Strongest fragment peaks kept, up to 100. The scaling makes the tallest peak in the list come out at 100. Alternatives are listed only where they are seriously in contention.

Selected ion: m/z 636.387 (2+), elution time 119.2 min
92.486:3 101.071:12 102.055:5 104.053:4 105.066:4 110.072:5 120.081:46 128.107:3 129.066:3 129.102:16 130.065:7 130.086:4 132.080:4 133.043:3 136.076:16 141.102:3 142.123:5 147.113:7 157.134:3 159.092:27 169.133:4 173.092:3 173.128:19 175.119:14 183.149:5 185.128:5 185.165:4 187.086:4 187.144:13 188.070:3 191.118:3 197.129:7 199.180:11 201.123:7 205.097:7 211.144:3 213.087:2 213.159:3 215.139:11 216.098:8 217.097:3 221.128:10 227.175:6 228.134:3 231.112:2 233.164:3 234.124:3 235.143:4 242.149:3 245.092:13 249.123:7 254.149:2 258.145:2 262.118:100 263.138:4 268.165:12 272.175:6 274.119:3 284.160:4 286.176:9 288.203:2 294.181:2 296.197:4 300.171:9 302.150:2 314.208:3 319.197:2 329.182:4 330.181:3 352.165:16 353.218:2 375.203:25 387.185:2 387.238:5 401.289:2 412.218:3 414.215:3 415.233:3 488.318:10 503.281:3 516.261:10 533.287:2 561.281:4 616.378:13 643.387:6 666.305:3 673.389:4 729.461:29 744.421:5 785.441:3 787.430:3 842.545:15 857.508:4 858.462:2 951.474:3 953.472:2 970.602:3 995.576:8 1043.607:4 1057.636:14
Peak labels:
  101.071 imm(Q)
  175.119 y1
  187.144 a2
  197.129 b2-H2O
  215.139 b2
  284.160 b3-H2O
  288.203 y2
  401.289 y3
  412.218 b4-H2O
  488.318 y4
  616.378 y5
  729.461 y6
  842.545 y7
  970.602 y8
  1057.636 y9
Proposed sequence: LTSQLLQSLLR (99%)
Molecular formula: C56H102N16O17 | Theoretical neutral mass: 1270.7609 Da | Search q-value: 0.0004 | Precursor neutral mass: 1270.759 Da | Residues the ladder does not order: L1-T2

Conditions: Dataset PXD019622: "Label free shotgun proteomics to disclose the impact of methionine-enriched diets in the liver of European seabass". Derived from Dicentrarchus labrax. Sample conditions: material: liver; time: 85 days of feeding. Proteolysis was carried out with trypsin. Instrument = Q Exactive.